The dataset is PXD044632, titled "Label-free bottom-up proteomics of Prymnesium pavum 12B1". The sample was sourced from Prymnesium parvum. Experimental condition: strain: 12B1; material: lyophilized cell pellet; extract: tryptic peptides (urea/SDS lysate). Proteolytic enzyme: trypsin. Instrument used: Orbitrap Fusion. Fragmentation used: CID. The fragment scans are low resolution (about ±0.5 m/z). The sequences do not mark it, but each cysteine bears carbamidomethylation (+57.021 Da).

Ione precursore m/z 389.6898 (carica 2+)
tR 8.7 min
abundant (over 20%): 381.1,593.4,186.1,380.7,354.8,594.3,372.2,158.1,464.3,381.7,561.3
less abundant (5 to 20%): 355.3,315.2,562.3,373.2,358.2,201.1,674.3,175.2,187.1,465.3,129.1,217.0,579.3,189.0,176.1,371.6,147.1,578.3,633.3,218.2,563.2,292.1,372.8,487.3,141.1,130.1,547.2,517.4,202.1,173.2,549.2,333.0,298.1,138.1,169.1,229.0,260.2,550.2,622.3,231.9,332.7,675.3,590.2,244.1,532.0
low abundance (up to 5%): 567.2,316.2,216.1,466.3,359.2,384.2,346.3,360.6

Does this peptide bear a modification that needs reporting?
Yes, as follows: oxidation on M5.

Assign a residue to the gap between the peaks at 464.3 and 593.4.
A gap of 129.1 fits glutamate (E), residue mass 129.0.

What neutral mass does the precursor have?
The value is 777.365 Da, the product of (m/z − 1.00728) and 2.

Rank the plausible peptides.
NAEGM[+15.9949]LK, firm

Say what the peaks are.
129.1 (y1-H2O); 147.1 (y1); 158.1 (a2); 169.1 (b2-NH3); 186.1 (b2); 260.2 (y2); 298.1 (b3-NH3); 315.2 (b3); 372.2 (b4); 381.1 (precursor-H2O^2); 464.3 (y4); 465.3 (y4 M+1); 593.4 (y5); 594.3 (y5 M+1)

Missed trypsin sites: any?
Missed cleavages: none.